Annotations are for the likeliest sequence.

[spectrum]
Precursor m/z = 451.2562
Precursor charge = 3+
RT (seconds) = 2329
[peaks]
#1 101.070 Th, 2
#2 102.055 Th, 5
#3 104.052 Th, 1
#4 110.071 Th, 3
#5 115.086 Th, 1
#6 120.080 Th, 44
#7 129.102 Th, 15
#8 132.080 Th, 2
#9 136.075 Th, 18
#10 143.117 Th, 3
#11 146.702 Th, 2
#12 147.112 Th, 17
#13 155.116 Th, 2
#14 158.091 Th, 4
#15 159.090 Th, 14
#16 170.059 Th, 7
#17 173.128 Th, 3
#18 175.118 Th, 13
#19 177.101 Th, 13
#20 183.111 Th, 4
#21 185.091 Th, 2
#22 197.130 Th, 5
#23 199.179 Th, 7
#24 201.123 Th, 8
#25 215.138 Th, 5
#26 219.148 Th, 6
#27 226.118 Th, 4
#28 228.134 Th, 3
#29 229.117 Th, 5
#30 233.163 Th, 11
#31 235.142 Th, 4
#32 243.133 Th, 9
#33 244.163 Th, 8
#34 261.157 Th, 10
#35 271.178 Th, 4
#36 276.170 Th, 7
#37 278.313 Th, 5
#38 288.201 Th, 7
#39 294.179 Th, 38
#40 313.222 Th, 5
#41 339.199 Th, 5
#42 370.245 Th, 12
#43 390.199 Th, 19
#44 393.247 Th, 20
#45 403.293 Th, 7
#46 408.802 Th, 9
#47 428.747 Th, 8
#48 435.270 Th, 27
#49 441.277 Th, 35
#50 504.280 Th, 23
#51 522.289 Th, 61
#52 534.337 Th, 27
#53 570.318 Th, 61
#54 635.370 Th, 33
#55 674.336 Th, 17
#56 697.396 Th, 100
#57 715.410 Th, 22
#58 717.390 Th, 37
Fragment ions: y1 = 147.11, y2 = 294.18, y3 = 393.25, y3 2+ = 197.13, y4 = 522.29, y5 = 635.37, b3 = 313.22, b4 = 370.25, b5 = 441.28, b6 = 570.32, b7 = 717.39, y1-H2O = 129.10, y2-H2O = 276.17, y4-H2O = 504.28, b2-NH3 = 183.11, internal EV-CO = 201.12, internal IE-CO = 215.14, internal EV = 229.12, internal FI-CO = 233.16, internal IE = 243.13, internal FI = 261.16, internal EFI = 390.20, immonium E = 102.06, immonium F = 120.08
Candidate peptides:
- KAIGAEFIEVFK | 99%
Molecular formula: C65H102N14O17
Calculated mass: 1350.7547 Da
Error: -5.9 ppm
Intensity explained: 58%
Bonds covered: 9 of 11
Precursor neutral mass: 1350.747 Da
Order taken from the database: K1-I3

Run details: Species of origin: Polytomella sp. SAG 198.80. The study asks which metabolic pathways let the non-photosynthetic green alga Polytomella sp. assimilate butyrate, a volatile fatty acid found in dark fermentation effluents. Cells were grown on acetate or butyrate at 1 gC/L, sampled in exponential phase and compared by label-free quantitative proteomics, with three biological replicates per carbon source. The sample: strain: SAG 198.80; material: cells; medium: HAP medium with acetate (1 gC/L); time: exponential growth phase. Digestion enzyme: trypsin. Instrument: Q Exactive HF.